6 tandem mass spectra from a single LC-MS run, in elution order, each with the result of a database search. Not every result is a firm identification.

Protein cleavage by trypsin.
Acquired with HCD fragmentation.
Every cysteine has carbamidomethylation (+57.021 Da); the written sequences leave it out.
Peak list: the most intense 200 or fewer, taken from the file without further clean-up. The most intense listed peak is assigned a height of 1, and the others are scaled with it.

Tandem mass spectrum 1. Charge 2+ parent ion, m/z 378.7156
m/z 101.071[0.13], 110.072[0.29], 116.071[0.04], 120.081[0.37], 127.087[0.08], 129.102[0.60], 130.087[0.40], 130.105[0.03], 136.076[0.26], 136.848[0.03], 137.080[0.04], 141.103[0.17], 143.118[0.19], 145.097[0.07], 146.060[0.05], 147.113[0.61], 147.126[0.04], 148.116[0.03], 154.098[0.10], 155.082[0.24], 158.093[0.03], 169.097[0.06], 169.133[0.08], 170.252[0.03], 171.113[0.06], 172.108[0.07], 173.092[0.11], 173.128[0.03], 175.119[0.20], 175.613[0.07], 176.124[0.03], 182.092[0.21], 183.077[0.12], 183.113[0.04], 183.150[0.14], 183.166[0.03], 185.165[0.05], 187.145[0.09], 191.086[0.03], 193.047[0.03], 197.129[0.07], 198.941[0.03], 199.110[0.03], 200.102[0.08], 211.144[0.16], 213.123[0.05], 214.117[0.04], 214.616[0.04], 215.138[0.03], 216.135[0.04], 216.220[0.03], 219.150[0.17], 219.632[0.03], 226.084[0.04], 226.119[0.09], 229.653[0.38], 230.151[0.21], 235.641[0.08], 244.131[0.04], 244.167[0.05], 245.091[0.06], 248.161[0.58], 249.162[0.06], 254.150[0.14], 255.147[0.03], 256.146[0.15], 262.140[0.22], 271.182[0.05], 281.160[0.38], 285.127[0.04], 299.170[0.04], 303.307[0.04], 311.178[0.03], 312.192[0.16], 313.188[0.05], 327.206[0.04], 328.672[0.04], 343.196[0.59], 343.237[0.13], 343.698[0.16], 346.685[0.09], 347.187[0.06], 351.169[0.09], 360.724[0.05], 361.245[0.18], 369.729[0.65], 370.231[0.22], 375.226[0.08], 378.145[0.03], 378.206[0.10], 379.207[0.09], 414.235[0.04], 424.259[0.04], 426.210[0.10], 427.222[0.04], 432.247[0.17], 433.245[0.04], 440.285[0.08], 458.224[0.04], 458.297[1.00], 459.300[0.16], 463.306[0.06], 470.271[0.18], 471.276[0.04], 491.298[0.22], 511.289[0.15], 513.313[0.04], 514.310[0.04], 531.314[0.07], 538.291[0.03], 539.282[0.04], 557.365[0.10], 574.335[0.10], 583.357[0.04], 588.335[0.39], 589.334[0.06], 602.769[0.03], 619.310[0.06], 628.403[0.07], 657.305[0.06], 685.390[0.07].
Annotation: 147.11 is y(1) +K; 262.14 is y(2) +D; 375.23 is y(3) +I; 432.25 is y(4) +G; 531.31 is y(5) +V; 588.34 is y(6) +G; 685.39 is y(7) +P; 343.20 is y(7)²⁺; 169.10 is b(2) +AP; 226.12 is b(3) +G; 129.10 is y(1)-H2O; 130.09 is y(1)-NH3; 244.13 is y(2)-H2O; 414.24 is y(4)-H2O; 141.10 is a(2); 214.12 is internal GVG; 254.15 is internal PGV; 327.21 is internal GVGI; 424.26 is internal PGVGI; 539.28 is internal PGVGID; 130.11 is y(1)-H2O M+1; 148.12 is y(1) M+1; 343.70 is y(7)²⁺ M+1; 589.33 is y(6) M+1
Matches: {"APGVGIDK": "confident"}
Formula: C33H57N9O11 | Observed mass: 755.417 Da

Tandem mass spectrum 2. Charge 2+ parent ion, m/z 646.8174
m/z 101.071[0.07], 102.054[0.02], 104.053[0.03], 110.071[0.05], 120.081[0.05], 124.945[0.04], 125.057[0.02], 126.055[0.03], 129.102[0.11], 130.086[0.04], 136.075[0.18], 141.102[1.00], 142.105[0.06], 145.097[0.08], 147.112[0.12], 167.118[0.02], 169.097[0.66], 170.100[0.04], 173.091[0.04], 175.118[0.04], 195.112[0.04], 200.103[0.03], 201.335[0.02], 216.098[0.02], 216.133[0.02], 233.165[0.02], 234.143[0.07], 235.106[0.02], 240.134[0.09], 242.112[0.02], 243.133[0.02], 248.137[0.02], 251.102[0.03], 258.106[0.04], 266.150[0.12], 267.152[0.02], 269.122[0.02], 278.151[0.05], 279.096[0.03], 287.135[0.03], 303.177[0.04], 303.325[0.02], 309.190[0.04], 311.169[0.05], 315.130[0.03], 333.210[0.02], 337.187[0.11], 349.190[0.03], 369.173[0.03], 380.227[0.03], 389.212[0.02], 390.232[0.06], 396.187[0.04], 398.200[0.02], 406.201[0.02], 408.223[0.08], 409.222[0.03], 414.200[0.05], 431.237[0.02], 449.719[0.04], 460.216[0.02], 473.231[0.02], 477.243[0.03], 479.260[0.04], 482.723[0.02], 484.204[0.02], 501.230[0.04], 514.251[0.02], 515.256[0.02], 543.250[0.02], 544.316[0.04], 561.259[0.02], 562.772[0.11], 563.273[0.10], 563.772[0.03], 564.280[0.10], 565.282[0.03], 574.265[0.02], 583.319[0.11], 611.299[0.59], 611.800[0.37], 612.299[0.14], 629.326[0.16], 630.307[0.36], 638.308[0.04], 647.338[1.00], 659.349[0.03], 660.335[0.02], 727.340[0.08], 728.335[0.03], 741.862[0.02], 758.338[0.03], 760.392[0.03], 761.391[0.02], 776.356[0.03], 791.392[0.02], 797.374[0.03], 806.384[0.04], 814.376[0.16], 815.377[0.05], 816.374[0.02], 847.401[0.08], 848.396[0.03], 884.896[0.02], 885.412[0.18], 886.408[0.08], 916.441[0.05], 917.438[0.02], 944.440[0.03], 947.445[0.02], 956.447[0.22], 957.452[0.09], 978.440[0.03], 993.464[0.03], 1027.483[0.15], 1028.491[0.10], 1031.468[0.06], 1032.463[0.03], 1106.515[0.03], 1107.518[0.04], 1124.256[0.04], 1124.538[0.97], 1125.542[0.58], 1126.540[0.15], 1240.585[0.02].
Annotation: 147.11 is y(1) +K; 278.15 is y(2) +M; 349.19 is y(3) +A; 477.24 is y(4) +Q; 727.34 is y(6) +YS; 814.38 is y(7) +S; 885.41 is y(8) +A; 956.45 is y(9) +A; 1027.48 is y(10) +A; 514.25 is y(10)²⁺; 1124.54 is y(11) +P; 562.77 is y(11)²⁺; 611.30 is y(12)²⁺ +P; 169.10 is b(2) +AP; 266.15 is b(3) +P; 337.19 is b(4) +A; 408.22 is b(5) +A; 479.26 is b(6) +A; 944.44 is b(10); 129.10 is y(1)-H2O; 130.09 is y(1)-NH3; 460.22 is y(4)-NH3; 1107.52 is y(11)-NH3; 248.14 is b(3)-H2O; 141.10 is a(2); 309.19 is a(4); 380.23 is a(5); 638.31 is p-NH3²⁺; 167.12 is internal PP-CO; 195.11 is internal PP; 200.10 is internal QA; 216.10 is internal SQ; 240.13 is internal PAA; 251.10 is internal SY; 269.12 is internal SQA-H2O; 287.14 is internal SQA; 311.17 is internal PAAA; 398.20 is internal PAAAS; 101.07 is imm(Q); 104.05 is imm(M); 136.08 is imm(Y); 142.11 is a(2) M+1; 170.10 is b(2) M+1; 267.15 is b(3) M+1; 563.27 is y(11)²⁺ M+1; 563.77 is y(11)²⁺ M+2; 611.80 is y(12)²⁺ M+1; 612.30 is y(12)²⁺ M+2; 815.38 is y(7) M+1; 816.37 is y(7) M+2; 886.41 is y(8) M+1; 957.45 is y(9) M+1; 1028.49 is y(10) M+1; 1125.54 is y(11) M+1; 1126.54 is y(11) M+2
Matches: {"APPAAASYSQAMK": "confident"}
Formula: C56H89N15O18S | Observed mass: 1291.620 Da

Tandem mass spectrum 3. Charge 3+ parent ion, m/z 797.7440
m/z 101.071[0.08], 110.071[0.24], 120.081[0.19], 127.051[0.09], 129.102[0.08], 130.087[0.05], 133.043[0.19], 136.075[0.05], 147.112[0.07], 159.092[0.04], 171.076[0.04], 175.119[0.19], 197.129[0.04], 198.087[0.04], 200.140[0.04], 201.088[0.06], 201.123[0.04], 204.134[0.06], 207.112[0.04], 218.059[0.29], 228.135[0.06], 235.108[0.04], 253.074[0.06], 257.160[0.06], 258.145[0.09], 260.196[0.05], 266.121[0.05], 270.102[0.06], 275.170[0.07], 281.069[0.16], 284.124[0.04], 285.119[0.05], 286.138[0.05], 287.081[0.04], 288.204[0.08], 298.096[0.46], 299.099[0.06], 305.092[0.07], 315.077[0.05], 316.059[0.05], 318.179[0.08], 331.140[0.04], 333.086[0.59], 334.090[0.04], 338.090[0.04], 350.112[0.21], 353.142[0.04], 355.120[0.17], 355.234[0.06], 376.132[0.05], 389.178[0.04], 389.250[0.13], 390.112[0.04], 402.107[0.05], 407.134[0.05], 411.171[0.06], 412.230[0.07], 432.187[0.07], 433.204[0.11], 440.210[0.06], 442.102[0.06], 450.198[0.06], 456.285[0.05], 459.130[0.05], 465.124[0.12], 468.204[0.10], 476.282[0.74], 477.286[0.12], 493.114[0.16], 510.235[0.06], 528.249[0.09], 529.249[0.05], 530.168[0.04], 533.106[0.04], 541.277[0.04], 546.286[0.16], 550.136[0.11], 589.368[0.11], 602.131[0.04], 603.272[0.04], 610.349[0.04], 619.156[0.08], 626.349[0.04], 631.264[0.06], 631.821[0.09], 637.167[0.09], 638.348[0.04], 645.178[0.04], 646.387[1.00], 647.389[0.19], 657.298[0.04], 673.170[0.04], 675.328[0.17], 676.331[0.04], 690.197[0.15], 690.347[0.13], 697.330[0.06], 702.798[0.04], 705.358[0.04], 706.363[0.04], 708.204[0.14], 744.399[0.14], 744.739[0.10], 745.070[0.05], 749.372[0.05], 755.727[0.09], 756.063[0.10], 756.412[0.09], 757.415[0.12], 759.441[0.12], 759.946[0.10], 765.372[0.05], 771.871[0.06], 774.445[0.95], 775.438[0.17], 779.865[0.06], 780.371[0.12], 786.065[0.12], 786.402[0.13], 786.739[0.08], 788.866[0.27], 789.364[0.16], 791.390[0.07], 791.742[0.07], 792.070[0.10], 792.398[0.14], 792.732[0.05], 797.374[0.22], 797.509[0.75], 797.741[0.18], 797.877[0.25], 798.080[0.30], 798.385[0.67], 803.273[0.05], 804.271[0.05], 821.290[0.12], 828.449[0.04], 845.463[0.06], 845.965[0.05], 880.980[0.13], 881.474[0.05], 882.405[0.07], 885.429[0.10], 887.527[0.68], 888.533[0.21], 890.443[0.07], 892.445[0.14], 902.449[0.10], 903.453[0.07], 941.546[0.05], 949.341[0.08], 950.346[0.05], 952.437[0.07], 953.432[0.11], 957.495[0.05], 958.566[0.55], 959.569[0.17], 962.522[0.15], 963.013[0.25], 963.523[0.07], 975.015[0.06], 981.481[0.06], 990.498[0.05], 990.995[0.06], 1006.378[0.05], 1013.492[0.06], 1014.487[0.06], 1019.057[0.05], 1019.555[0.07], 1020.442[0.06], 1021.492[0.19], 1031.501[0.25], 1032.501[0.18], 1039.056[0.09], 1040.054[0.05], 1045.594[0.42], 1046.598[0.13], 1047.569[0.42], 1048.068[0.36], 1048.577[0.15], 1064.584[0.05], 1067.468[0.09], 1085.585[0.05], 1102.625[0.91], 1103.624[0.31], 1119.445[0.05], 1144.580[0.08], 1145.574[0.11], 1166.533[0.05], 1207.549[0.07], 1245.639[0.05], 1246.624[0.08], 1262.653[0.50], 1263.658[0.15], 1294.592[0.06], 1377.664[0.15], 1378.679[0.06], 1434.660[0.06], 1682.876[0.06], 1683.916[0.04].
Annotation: 147.11 is y(1) +K; 275.17 is y(2) +Q; 412.23 is y(3) +H; 541.28 is y(4) +E; 1064.58 is y(9); 759.44 is y(13)²⁺; 845.46 is y(15)²⁺ +GD; 880.98 is y(16)²⁺ +A; 962.52 is y(17)²⁺ +Y; 1019.06 is y(18)²⁺ +L; 1047.57 is y(19)²⁺ +G; 744.40 is y(20)³⁺ +H; 298.10 is b(2) +CH; 355.12 is b(3) +G; 468.20 is b(4) +L; 631.26 is b(5) +Y; 990.50 is b(18)²⁺; 129.10 is y(1)-H2O; 130.09 is y(1)-NH3; 257.16 is y(2)-H2O; 258.15 is y(2)-NH3; 1039.06 is y(19)-NH3²⁺; 450.20 is b(4)-H2O; 133.04 is a(1); 270.10 is a(2); 440.21 is a(4); 603.27 is a(5); 791.74 is p-H2O³⁺; 797.74 is p³⁺; 101.07 is imm(Q); 110.07 is imm(H); 136.08 is imm(Y); 299.10 is b(2) M+1; 744.74 is y(20)³⁺ M+1; 745.07 is y(20)³⁺ M+2; 759.95 is y(13)²⁺ M+1; 792.07 is p-H2O³⁺ M+1; 792.40 is p-H2O³⁺ M+2; 792.73 is p-H2O³⁺ M+3; 798.08 is p³⁺ M+1; 845.97 is y(15)²⁺ M+1; 881.47 is y(16)²⁺ M+1; 991.00 is b(18)²⁺ M+1; 1019.56 is y(18)²⁺ M+1; 1048.07 is y(19)²⁺ M+1; 1048.58 is y(19)²⁺ M+2
Matches: {"CHGLYAGDIALRPEILAEHQK": "fairly confident"}
Formula: C105H167N31O31S | Observed mass: 2390.210 Da

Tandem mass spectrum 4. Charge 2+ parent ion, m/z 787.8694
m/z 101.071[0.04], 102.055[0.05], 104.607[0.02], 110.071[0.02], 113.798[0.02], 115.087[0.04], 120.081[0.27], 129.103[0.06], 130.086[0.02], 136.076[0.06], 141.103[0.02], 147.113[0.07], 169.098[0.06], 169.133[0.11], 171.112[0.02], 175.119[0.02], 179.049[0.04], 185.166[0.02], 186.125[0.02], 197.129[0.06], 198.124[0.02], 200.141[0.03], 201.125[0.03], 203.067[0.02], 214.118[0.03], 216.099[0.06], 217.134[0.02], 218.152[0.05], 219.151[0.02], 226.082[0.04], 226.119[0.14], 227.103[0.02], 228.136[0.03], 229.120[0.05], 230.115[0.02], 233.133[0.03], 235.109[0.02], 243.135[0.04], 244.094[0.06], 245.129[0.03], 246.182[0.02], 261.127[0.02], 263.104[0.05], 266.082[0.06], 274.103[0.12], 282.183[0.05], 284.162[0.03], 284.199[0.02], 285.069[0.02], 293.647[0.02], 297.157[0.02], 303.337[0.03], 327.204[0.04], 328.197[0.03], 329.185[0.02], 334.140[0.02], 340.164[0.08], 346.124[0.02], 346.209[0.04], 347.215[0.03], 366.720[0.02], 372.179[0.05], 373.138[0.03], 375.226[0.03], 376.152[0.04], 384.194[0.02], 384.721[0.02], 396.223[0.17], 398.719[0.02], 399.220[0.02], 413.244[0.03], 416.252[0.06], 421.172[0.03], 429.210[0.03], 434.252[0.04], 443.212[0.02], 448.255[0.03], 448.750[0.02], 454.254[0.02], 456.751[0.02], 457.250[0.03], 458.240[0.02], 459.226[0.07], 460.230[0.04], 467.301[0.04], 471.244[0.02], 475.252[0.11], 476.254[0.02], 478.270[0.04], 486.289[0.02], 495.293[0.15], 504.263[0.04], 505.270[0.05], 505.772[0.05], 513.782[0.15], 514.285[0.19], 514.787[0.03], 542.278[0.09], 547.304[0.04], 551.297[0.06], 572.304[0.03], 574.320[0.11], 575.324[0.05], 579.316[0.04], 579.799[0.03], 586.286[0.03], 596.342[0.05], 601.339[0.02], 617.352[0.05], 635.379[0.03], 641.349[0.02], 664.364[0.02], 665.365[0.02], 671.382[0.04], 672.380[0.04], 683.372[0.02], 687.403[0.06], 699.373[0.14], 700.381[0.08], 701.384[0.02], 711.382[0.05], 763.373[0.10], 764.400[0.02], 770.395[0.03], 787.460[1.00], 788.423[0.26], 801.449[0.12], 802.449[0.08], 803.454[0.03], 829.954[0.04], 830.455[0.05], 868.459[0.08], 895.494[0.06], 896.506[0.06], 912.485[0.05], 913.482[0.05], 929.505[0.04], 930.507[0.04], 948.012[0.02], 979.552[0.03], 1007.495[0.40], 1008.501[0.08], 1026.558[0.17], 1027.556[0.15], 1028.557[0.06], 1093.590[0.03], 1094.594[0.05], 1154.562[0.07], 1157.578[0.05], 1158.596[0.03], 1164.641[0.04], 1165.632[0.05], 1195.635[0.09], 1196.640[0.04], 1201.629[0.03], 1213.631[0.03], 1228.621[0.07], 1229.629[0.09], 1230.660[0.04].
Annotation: 175.12 is y(1) +R; 551.30 is y(4) +NVY; 763.37 is y(6) +PD; 1007.50 is y(8) +PF; 1154.56 is y(9) +F; 203.07 is b(2) +SD; 274.10 is b(3) +A; 421.17 is b(4) +F; 120.08 is imm(F); 136.08 is imm(Y); 1008.50 is y(8) M+1
Matches: {"SDAFFPFPDNVYR": "leaning"}
Observed mass: 1573.724 Da

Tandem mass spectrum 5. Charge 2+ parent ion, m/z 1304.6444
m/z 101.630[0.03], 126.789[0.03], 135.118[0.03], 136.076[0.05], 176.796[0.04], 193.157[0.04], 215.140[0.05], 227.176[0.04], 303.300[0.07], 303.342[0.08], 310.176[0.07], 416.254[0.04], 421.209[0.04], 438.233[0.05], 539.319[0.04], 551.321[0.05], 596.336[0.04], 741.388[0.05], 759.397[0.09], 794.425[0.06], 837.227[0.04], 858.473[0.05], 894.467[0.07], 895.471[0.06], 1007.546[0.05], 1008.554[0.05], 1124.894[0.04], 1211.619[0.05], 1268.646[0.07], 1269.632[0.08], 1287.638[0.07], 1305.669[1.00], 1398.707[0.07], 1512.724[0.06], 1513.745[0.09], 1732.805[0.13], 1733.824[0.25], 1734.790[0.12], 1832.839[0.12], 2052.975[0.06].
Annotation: 310.18 is y(2) +YK; 438.23 is y(3) +Q; 551.32 is y(4) +L; 894.47 is y(7) +TNQ; 1007.55 is y(8) +L; 1211.62 is y(10) +GF; 1268.65 is y(11) +G; 1512.72 is y(13) +DE; 1732.81 is y(15) +GY; 227.18 is b(2) +LL; 421.21 is y(3)-NH3; 539.32 is b(6)-H2O; 596.34 is b(7)-H2O; 759.40 is b(8)-H2O; 858.47 is b(9)-H2O; 136.08 is imm(Y); 895.47 is y(7) M+1; 1008.55 is y(8) M+1
Matches: {"LLGTTAGYVGYDEGGFLTNQLQYK": "fairly confident"}
Formula: C119H178N28O38 | Observed mass: 2607.274 Da

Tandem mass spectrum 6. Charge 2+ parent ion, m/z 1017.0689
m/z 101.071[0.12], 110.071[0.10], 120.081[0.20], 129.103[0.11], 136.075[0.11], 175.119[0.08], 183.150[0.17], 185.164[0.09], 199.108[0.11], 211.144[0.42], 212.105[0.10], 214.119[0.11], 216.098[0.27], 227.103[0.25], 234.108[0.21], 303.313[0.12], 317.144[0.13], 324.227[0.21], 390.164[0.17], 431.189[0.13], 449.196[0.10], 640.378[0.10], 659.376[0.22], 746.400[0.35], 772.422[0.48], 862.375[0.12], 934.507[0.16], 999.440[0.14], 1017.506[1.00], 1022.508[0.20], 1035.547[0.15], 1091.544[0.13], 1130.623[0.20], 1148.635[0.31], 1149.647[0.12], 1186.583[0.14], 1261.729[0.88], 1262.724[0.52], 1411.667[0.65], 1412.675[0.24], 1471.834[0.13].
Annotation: 234.11 is y(2) +TN; 449.20 is y(4) +SQ; 772.42 is y(7) +PLI; 214.12 is b(2) +VN; 934.51 is b(10); 1035.55 is b(11) +T; 1148.64 is b(12) +I; 1261.73 is b(13) +I; 1471.83 is b(15) +PL; 216.10 is y(2)-H2O; 431.19 is y(4)-H2O; 746.40 is b(8)-H2O; 1130.62 is b(12)-H2O; 183.15 is internal IP-CO; 211.14 is internal IP; 317.14 is internal SQT; 324.23 is internal IIP; 101.07 is imm(Q); 110.07 is imm(H); 1149.65 is b(12) M+1; 1262.72 is b(13) M+1
Matches: {"VNVIGGHSGITIIPLISQTN": "fairly confident"}
Formula: C90H153N25O28 | Observed mass: 2032.123 Da